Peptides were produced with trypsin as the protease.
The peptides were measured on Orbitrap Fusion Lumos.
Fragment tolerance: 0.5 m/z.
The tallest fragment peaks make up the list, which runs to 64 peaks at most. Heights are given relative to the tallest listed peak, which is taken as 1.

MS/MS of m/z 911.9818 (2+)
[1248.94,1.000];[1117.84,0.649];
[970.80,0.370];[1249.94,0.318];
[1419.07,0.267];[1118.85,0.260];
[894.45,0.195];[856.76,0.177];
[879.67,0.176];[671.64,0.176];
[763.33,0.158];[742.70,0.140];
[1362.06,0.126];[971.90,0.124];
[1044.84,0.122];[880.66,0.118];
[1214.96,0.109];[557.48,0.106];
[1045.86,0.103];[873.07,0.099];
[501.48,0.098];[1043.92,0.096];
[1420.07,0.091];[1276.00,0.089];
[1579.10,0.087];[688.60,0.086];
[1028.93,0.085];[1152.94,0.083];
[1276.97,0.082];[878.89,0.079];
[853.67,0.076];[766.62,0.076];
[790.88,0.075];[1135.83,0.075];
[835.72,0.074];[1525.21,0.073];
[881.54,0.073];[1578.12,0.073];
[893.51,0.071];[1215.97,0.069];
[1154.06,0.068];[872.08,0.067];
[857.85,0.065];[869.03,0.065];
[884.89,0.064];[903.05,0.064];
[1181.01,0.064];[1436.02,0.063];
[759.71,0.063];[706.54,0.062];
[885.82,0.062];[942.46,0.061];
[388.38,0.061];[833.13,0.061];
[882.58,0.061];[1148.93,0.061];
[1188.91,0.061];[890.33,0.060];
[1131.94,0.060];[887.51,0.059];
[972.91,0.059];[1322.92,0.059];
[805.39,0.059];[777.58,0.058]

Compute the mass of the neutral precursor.
1821.949 Da, calculated as (m/z − 1.00728) × 2.

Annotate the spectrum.
388.38 is y4; 501.48 is y5; 557.48 is b6-H2O; 671.64 is y7; 688.60 is b7-H2O; 706.54 is b7; 742.70 is y8; 766.62 is y15²⁺; 835.72 is b8-H2O; 853.67 is b8; 856.76 is y9; 857.85 is y9 isotope; 970.80 is y10; 971.90 is y10 isotope; 1117.84 is y11; 1118.85 is y11 isotope; 1135.83 is b11-NH3; 1152.94 is b11; 1154.06 is b11 isotope; 1248.94 is y12; 1249.94 is y12 isotope; 1322.92 is b13; 1362.06 is y13; 1419.07 is y14; 1420.07 is y14 isotope; 1436.02 is b14

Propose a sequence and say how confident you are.
FGSLGIMFNNAGIISGPK
Posterior probability: 0.99
Not ruled out: -

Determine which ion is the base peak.
m/z 1248.94 = y12; the last 12 residues (MFNNAGIISGPK), charge 1+.